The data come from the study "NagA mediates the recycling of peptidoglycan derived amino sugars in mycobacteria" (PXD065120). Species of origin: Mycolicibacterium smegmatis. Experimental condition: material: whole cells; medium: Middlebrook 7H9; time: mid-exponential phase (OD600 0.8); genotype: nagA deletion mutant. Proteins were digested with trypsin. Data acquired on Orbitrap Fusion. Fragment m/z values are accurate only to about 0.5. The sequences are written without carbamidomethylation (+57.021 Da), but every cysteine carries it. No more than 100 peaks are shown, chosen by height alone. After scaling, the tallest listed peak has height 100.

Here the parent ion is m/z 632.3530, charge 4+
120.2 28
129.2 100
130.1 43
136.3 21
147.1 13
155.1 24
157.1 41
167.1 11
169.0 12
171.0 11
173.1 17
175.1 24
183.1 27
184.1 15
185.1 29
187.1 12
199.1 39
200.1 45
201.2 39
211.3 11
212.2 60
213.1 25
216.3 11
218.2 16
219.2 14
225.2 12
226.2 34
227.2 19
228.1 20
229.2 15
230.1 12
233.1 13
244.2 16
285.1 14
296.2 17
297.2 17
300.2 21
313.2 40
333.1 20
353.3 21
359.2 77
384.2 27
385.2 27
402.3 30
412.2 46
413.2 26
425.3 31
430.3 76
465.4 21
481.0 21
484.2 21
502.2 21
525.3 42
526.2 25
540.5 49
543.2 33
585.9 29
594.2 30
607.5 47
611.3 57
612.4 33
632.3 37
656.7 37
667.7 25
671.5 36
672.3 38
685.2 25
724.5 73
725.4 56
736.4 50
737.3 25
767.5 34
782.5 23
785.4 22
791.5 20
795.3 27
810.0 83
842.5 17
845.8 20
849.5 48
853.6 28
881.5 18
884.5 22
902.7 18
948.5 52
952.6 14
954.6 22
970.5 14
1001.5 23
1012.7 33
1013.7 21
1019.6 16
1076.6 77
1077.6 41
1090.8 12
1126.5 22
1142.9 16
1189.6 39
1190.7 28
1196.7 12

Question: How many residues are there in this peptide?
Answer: It contains 25 residues.

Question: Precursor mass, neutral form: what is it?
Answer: In daltons, 2525.383, from (m/z − 1.00728) × 4.

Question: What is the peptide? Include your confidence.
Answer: AKPGASVLIAPNFAIGAVLSM[Oxidation]HFAK
Estimated confidence: confident, 99%
Next best: none

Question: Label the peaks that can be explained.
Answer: [(147.1, "y1+"), (218.2, "y2+"), (502.2, "y4+"), (736.4, "y6+"), (849.5, "y7+"), (948.5, "y8+"), (1019.6, "y9+"), (1076.6, "y10+"), (1189.6, "y11+"), (810.0, "y15++"), (540.5, "y15+++"), (672.3, "y19+++"), (200.1, "b2+"), (297.2, "b3+"), (611.3, "b7+"), (724.5, "b8+"), (129.2, "y1-H2O+"), (1001.5, "y9-H2O+"), (183.1, "b2-NH3+ or y3++"), (425.3, "b5+ or y7++"), (737.3, "y6+ iso1"), (1077.6, "y10+ iso1")]

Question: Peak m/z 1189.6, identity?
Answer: The m/z 1189.6 peak is y11+, meaning the last 11 residues (IGAVLSMHFAK), charge 1+.

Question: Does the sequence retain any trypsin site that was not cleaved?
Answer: Zero missed sites.

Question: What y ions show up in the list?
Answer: y1, y2, y4, y6, y7, y8, y9, y10, y11, y15 and y19.

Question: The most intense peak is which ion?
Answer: Peak at m/z 129.2, assigned y1-H2O+: the last residue (K), charge 1+ after loss of water.